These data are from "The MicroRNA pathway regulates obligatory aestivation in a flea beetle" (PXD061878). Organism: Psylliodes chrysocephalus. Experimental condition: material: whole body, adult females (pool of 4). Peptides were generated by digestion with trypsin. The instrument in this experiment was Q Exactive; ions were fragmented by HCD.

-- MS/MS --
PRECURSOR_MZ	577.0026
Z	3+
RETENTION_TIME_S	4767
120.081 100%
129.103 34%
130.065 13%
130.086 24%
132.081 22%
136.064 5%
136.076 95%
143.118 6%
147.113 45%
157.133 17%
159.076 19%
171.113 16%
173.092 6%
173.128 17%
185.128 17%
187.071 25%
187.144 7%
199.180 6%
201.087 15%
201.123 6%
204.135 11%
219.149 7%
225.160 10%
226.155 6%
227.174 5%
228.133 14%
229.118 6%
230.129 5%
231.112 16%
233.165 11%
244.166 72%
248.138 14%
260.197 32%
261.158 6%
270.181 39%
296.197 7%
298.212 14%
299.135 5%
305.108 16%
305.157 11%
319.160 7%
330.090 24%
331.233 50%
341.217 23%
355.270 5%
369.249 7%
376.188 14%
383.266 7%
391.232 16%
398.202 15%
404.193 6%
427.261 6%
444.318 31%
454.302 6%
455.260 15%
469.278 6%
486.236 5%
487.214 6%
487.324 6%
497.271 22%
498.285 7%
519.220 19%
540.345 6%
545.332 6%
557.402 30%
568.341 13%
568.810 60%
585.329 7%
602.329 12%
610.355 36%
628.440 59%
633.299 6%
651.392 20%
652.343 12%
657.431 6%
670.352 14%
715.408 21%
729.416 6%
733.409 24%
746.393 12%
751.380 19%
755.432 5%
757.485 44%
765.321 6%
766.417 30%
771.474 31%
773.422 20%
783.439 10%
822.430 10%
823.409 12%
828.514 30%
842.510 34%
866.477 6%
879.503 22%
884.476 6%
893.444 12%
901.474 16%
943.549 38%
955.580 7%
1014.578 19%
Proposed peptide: IGVIAGGFADAEALIALK
Confidence: 99%
PTMs: none | Theoretical neutral mass: 1727.9822 Da | Mass error: +2.2 ppm | Explained intensity: 39% | Bond coverage: 15 of 17 | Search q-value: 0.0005 | Protein: NADH-ubiquinone oxidoreductase 75 kDa subunit, mitochondrial (PSYICH_LOCUS8781, A0A9P0D0V9) | Protein positions: 346-363 | Precursor neutral mass: 1727.986 Da
Assignments: 120.081 = imm F, 129.103 = y1-H2O, 130.086 = y1-NH3, 143.118 = a2, 147.113 = y1, 171.113 = b2, 260.197 = y2, 270.181 = b3, 298.212 = int ALI, 331.233 = y3, 341.217 = int GVIA, 355.270 = a4, 369.249 = int ALIA, 383.266 = b4, 444.318 = y4, 454.302 = b5, 557.402 = y5, 568.341 = b7, 628.440 = y6, 715.408 = b8, 757.485 = y7, 828.514 = y8, 901.474 = b10, 943.549 = y9, 1014.578 = y10